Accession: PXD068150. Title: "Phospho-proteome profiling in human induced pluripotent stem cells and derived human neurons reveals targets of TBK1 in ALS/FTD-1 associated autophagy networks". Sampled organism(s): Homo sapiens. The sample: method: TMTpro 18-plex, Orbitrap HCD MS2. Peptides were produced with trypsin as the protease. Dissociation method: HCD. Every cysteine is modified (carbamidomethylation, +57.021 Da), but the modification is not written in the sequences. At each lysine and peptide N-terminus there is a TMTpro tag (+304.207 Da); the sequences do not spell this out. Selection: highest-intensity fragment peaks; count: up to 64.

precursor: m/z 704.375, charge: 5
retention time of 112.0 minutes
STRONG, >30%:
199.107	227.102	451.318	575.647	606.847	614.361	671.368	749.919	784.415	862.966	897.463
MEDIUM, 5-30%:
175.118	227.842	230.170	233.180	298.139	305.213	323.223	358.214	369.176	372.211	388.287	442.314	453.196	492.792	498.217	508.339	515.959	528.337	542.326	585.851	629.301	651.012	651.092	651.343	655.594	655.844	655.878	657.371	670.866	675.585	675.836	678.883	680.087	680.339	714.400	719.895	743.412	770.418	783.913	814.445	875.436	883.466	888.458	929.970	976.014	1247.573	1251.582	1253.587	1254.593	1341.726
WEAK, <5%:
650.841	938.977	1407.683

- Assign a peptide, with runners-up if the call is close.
  KSCVEEPEPEPEAAEGDGDKK [high]

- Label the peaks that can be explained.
  m/z 451.32: y1
m/z 442.31: y2++
m/z 528.34: y4++
m/z 585.85: y5++
m/z 614.36: y6++
m/z 678.88: y7++
m/z 714.40: y8++
m/z 749.92: y9++
m/z 814.45: y10++
m/z 862.97: y11++
m/z 575.65: y11+++
m/z 976.01: y13++
m/z 651.01: y13+++
m/z 492.79: b3++
m/z 542.33: b4++
m/z 606.85: b5++
m/z 1341.73: b6
m/z 671.37: b6++
m/z 719.90: b7++
m/z 784.42: b8++
m/z 897.46: b10++
m/z 888.46: b10-H2O++
m/z 199.11: internal-EP-CO
m/z 227.10: internal-EP
m/z 298.14: internal-PEA
m/z 369.18: internal-PEAA
m/z 453.20: internal-EPEP
m/z 498.22: internal-PEAAE
m/z 305.21: whole tag
m/z 651.34: y13+++ isotope

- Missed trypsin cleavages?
  2 (after K1 and K20).

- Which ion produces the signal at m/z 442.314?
  The annotation at m/z 442.314 is y2++, which stands for the last 2 residues (KK), charge 2+.

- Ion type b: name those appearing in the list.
  b3, b4, b5, b6, b7, b8 and b10.

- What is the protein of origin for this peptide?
  Hepatoma-derived growth factor (HDGF, P51858), residues 106 to 126.